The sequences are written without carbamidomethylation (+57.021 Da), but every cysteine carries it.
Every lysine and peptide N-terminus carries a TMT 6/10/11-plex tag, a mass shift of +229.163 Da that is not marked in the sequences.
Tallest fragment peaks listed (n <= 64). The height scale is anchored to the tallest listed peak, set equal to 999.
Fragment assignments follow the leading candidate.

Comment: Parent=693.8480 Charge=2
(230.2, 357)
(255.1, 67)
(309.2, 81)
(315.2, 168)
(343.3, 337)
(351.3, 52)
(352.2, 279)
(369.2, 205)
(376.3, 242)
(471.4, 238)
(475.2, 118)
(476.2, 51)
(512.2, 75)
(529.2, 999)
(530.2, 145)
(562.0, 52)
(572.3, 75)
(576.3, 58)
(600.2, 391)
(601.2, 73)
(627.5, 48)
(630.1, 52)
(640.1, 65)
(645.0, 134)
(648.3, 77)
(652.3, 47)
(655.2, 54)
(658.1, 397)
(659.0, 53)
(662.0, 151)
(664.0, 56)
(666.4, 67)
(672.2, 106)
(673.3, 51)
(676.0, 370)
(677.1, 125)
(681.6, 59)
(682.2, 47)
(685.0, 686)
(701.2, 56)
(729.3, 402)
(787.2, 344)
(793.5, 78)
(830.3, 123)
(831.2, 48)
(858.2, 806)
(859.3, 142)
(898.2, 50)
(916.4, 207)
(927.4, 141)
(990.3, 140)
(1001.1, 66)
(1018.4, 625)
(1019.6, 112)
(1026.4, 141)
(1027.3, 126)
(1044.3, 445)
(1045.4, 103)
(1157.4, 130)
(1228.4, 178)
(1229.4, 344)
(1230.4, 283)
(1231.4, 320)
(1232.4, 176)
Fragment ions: 369.2: y3+, 529.2: y4+, 658.1: y5+, 787.2: y6+, 916.4: y7+, 1044.3: y8+, 343.3: b1+, 471.4: b2+, 600.2: b3+, 729.3: b4+, 858.2: b5+, 1018.4: b6+, 255.1: y2-NH3+, 352.2: y3-NH3+, 512.2: y4-NH3+, 640.1: y5-H2O+, 898.2: y7-H2O+, 1026.4: y8-H2O+, 315.2: a1+, 572.3: a3+, 701.2: a4+, 830.3: a5+, 990.3: a6+, 685.0: parent-H2O++, 530.2: y4+ isotope, 601.2: b3+ isotope, 659.0: y5+ isotope, 859.3: b5+ isotope, 1019.6: b6+ isotope, 1045.4: y8+ isotope
Top hit: IQEEECPPR (0.99)
PTMs: only the fixed ones
Intensity explained: 65%
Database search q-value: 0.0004
Source protein: NEDD4 family-interacting protein 2 (NDFIP2, Q9NV92)
Residues: 208-216
Taxon: Homo sapiens
Observed mass: 1385.681 Da

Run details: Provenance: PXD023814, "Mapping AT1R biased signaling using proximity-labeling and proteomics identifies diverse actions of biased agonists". This one is from Homo sapiens. Sample details: material: cells (streptavidin-enriched proximity-labeled proteins); genotype: doxycycline-inducible AT1R-APEX overexpression; extract: biotin-streptavidin enrichment; method: TMT multiplexed labeling, Orbitrap. Enzyme used for proteolysis: trypsin. Peptides were fragmented with CID. Fragment masses are of low resolution, good to about 0.5 m/z.